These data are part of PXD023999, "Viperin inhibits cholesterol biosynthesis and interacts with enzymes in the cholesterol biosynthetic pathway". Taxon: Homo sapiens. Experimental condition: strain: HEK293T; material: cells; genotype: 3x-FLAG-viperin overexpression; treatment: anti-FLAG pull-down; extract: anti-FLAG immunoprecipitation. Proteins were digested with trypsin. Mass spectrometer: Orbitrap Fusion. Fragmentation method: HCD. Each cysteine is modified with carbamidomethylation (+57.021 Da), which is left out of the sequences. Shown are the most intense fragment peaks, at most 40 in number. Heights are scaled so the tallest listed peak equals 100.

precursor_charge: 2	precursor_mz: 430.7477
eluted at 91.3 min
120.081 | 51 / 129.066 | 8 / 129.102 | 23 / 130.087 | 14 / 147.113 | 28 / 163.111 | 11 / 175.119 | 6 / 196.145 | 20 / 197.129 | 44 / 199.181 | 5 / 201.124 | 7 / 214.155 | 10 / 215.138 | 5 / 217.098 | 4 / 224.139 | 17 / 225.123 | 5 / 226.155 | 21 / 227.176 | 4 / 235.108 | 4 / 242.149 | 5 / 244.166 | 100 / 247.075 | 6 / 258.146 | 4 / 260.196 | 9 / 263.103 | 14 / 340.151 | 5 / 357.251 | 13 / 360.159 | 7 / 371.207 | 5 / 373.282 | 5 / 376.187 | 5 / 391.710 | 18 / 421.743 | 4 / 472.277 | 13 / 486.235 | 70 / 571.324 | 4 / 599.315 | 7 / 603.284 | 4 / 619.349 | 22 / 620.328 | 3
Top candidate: QLFDIPK (99%)
Molecular formula: C41H65N9O11 | Cleavages seen: 5 of 6 | Neutral mass: 859.481 Da | Peptide ends: one end was not made by the enzyme | Order taken from the database: Q1-L2
Annotation: {"imm(F)": 120.081, "y1-H2O": 129.102, "y1-NH3": 130.087, "y1": 147.113, "a2": 214.155, "b2-H2O": 224.139, "b2-NH3": 225.123, "y2-H2O": 226.155, "internal FD-CO": 235.108, "b2": 242.149, "y2": 244.166, "internal FD": 263.103, "y3": 357.251, "b3-H2O": 371.207, "internal LFD": 376.187, "precursor-H2O++": 421.743, "y4": 472.277, "b4-H2O": 486.235, "b5-H2O": 599.315, "y5": 619.349}